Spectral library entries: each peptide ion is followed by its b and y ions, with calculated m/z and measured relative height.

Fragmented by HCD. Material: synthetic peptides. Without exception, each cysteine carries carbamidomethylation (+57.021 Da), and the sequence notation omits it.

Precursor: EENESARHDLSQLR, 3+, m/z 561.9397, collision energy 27
175.12	4	y1+
259.09	11	b2+
434.74	4	y7++
503.29	13	y4+
512.79	7	y8++
534.72	9	b9++
548.30	20	y9++
591.82	59	y10++
616.38	17	y5+
656.34	26	y11++
713.36	100	y12++
731.40	13	y6+
777.88	13	y13++
868.46	4	y7+

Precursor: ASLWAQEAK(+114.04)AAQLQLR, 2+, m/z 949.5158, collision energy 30
159.08	3	b2+
175.12	20	y1+
272.16	11	b3+
288.20	18	y2+
416.26	30	y3+
458.24	37	b4+
529.28	26	b5+
529.35	28	y4+
657.40	33	y5+
685.38	5	y11++
720.90	14	y12++
728.44	71	y6+
786.38	15	b7+
799.48	100	y7+
805.92	7	b14++
813.94	19	y13++
857.42	7	b8+
870.48	5	y14++
1041.62	60	y8+
1099.55	6	b9+
1112.65	85	y9+
1170.59	5	b10+
1241.70	67	y10+
1369.75	61	y11+
1440.79	62	y12+
1626.87	6	y13+

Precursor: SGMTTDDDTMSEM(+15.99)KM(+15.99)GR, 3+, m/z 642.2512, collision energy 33
145.06	19	b2+
175.12	3	y1+
232.14	15	y2+
276.10	24	b3+
327.66	2	y5++
377.15	15	b4+
379.18	10	y3+
435.69	4	y7++
501.21	7	y8++
507.27	7	y4+
551.74	20	y9++
609.25	22	y10++
654.31	7	y5+
666.77	30	y11++
724.28	55	y12++
774.80	93	y13++
783.35	9	y6+
825.33	100	y14++
870.38	21	y7+
890.85	8	y15++
919.36	6	y16++
1001.42	10	y8+
1102.47	5	y9+
1217.50	3	y10+
1332.52	1	y11+
1447.55	2	y12+

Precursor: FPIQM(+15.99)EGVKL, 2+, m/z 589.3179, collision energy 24
132.10	17	y1+
245.13	28	b2+
260.20	45	y2+
358.21	8	b3+
467.26	18	y8++
515.78	100	y9++
523.77	8	b9++
545.33	18	y5+
692.36	10	y6+
762.35	10	b6+
819.37	8	b7+
820.42	29	y7+
918.44	92	b8+
933.51	43	y8+
1030.56	15	y9+
1046.53	12	b9+